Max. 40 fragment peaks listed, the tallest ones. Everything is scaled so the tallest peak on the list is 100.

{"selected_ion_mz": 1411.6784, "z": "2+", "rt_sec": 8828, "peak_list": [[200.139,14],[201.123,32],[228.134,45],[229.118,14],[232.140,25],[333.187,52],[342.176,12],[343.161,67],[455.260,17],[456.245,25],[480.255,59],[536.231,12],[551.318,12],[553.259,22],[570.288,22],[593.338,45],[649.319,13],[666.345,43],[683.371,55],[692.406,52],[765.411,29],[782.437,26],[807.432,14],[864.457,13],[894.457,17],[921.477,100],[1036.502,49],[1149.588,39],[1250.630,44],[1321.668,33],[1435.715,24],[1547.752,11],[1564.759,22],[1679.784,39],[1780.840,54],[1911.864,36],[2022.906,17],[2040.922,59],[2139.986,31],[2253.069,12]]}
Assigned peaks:
ion	m/z
y2	232.140
y3	333.187
y4	480.255
y5	593.338
y6	692.406
y7	807.432
y8	864.457
y9	921.477
y10	1036.502
y11	1149.588
y12	1250.630
y13	1321.668
y14	1435.715
y15	1564.759
y16	1679.784
y17	1780.840
y18	1911.864
y19	2040.922
y20	2139.986
y21	2253.069
b2	229.118
b3	343.161
b4	456.245
b5	570.288
b6	683.371
b7	782.437
y19-H2O	2022.906
b5-NH3	553.259
b6-NH3	666.345
b7-NH3	765.411
b8-NH3	894.457
a2	201.123
internal LN-CO	200.139
internal LN	228.134
internal NLN	342.176
internal LNLN	455.260
Suggested sequence: DLNLNLVEMTDENATLDGGDVLFTGR, very high
Modified residues: none
Chemical formula: C119H192N32O45S
Mass error: -0.6 ppm
Share of listed intensity explained: 96%
Cleavages seen: 23 of 25
Protein match: Dimethylarginine dimethylaminohydrolase 1 (DDAH1, A0A671Y2H0)
Taxon: Sparus aurata
Precursor neutral mass: 2821.342 Da
Stretches of unproven order: D1-L2, G25-R26

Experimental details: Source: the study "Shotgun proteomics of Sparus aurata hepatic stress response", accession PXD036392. The sample is from Sparus aurata. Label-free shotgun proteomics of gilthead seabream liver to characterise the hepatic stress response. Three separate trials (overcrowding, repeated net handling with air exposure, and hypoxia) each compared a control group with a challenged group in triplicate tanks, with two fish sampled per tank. Conditions of this sample: material: liver; trial: hypoxia; time: 48 h. Enzyme: trypsin. The mass spectrometer was Q Exactive.